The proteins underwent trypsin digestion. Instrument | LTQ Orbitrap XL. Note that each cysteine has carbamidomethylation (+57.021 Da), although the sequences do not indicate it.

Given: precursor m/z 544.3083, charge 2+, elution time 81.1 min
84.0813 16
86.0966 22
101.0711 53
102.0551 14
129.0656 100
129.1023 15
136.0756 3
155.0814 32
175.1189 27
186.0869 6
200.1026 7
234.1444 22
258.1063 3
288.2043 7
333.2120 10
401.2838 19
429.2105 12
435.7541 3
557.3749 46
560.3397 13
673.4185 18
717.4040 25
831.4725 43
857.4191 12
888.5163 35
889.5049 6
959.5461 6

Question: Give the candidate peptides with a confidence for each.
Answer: GAAGGTINLVSK (99%)

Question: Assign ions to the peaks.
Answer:
* 84.08 = immonium K-NH3
* 86.10 = immonium L/I
* 101.07 = a(2)
* 129.07 = b(2)
* 129.10 = y(1)-H2O
* 186.09 = int(AGG)
* 200.10 = b(3)
* 234.14 = y(2)
* 333.21 = y(3)
* 435.75 = y(9)-H2O^2+
* 560.34 = y(5)
* 673.42 = y(6)
* 888.52 = y(9)
* 959.55 = y(10)
Further peaks fit a co-eluting peptide: AGENCGVLLR (2+), giving y(1) 175.12, b(3) 258.11, y(2) 288.20, y(3) 401.28, y(5) 557.37, y(6) 717.40